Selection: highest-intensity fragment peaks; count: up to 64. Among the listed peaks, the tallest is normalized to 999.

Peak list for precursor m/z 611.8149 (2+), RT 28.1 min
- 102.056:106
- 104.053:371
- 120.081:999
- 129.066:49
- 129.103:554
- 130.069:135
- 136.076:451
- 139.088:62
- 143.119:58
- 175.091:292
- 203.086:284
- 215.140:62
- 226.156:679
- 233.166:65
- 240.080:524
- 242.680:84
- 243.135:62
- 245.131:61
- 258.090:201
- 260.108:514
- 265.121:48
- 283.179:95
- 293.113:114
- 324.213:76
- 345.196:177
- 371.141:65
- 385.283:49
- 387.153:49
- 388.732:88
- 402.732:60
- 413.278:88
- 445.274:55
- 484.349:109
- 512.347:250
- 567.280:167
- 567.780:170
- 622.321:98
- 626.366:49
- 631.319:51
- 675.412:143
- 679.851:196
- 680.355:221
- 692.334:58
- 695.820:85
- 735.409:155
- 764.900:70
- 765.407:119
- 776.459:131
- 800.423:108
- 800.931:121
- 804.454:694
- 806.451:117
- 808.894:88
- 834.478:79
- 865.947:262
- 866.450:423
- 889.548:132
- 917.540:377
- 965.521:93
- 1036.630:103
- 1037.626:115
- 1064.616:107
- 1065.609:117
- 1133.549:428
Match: EQMVIEFAGAK
Confidence: probable, 90%
Elemental formula: C54H87N13O17S
Mass error: +7.3 ppm
From protein: Tetrahydromethanopterin S-methyltransferase subunit H (mtrH, Q6LWY7)
Residues: 7-17
Protein's organism: Methanococcus maripaludis
Observed mass: 1221.615 Da
Ions assigned:
- 622.321: y6
- 735.409: y7 +I
- 834.478: y8 +V
- 965.521: y9 +M
- 129.103: y1-H2O
- 371.141: b3-H2O
- 102.056: a1
- 104.053: M immonium
- 120.081: F immonium

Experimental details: The study covers Nitratidesulfovibrio vulgaris str. Hildenborough and Methanococcus maripaludis S2. Sample details: material: whole cells; medium: CCMA medium, anaerobic, 37 °C; time: stationary phase. The digesting enzyme was trypsin. Run on Orbitrap Exploris 480, fragmented with HCD.